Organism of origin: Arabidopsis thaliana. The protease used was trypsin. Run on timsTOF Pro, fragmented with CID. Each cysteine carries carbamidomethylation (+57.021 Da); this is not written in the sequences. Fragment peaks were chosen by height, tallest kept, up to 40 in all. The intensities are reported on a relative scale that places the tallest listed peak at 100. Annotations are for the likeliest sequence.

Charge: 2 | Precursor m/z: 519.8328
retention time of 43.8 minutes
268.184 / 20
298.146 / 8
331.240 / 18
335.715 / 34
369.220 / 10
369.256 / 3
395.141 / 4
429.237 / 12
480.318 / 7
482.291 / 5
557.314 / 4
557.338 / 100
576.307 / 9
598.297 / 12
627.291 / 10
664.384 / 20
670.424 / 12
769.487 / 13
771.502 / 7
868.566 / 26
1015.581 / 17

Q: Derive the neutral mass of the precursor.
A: It is 1037.651 Da, since (m/z − 1.00728) × 2 gives that value.

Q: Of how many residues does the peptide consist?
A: Residue count: 10.

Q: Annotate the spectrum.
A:
331.240  y3 +ALK
557.338  y5 +PE
670.424  y6 +L
335.715  y6++
769.487  y7 +V
868.566  y8 +V
369.256  b4
298.146  PEA internal

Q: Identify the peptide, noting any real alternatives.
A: AVVVLPEALK
Conf.: very high

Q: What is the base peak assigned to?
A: At m/z 557.338: y5, corresponding to the last 5 residues (PEALK), charge 1+.

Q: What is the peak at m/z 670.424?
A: The annotation at m/z 670.424 is y6, which stands for the last 6 residues (LPEALK), charge 1+.